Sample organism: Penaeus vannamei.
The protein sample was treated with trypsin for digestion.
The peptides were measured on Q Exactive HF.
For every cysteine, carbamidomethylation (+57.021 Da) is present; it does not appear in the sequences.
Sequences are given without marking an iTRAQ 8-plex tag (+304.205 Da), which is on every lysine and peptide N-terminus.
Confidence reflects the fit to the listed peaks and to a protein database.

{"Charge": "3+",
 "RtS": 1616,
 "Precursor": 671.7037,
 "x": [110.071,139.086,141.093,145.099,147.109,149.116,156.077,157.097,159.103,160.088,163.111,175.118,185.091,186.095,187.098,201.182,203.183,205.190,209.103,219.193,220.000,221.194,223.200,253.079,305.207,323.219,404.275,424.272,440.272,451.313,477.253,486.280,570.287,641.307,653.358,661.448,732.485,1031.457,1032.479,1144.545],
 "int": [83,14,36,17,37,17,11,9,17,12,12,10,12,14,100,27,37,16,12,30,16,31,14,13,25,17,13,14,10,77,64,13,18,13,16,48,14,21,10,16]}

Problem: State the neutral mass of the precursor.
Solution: In daltons, 2012.089, from (m/z − 1.00728) × 3.

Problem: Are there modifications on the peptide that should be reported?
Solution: Negative.

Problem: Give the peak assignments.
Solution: 110.07 -> imm H, 305.21 -> intact tag, 451.31 -> y1, 477.25 -> b2, 641.31 -> b9++, 661.45 -> y3, 732.49 -> y4, 1031.46 -> b7, 1144.55 -> b8

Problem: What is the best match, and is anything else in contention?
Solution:
* GDPNNNDLHAPIK - 99%